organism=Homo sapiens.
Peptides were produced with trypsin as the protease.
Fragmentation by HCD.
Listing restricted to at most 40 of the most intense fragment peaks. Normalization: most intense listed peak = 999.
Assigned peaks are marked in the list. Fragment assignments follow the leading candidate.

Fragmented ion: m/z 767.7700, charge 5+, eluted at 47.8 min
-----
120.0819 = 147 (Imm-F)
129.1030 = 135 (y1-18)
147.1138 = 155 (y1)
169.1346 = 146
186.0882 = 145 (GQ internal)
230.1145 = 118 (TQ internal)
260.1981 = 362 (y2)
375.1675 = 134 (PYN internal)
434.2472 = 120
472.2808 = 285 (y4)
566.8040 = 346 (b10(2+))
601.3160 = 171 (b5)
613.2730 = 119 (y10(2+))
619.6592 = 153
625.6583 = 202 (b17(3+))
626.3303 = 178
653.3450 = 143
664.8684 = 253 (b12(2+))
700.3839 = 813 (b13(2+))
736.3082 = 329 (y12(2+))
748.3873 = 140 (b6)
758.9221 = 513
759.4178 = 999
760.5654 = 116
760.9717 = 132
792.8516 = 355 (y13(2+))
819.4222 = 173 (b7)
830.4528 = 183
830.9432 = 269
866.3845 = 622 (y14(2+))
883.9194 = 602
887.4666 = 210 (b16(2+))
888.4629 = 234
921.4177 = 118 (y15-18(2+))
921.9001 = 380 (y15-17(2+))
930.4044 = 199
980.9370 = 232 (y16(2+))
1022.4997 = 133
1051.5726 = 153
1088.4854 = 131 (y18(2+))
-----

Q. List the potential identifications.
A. IRAEMFAKGQPVAPYNTTQFLMDDHDQEEPDLK (confidence 99%)